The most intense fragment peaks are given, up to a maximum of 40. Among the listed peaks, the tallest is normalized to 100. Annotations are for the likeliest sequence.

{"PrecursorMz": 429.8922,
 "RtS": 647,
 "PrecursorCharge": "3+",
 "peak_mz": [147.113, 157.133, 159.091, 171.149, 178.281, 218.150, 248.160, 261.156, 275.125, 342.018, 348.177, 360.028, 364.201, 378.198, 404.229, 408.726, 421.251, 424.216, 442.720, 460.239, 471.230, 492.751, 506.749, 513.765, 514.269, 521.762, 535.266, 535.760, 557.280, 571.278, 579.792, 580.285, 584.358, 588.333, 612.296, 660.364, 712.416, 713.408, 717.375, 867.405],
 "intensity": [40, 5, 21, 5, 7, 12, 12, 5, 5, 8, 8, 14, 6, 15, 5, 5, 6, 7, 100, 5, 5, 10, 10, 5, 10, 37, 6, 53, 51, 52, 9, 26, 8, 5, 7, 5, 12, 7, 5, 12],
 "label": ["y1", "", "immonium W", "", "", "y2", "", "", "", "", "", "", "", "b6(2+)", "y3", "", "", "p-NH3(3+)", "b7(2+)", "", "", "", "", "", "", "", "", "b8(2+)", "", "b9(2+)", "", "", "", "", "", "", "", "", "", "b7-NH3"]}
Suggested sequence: NRRAQEEWAK
Conf.: probable
Modifications: none
Chemical formula: C54H86N20O17
Measured neutral mass: 1286.655 Da
Stretches of unproven order: N1-E6

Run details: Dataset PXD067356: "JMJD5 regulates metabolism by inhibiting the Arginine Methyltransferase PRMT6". Species in the dataset: Homo sapiens and Mus musculus. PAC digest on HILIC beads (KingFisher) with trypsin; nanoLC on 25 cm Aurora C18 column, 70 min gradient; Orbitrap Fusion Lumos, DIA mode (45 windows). Experimental condition: genotype: JMJD5 catalytically dead mutant. The digestion used trypsin. MS/MS on Orbitrap Fusion Lumos, fragmentation by HCD.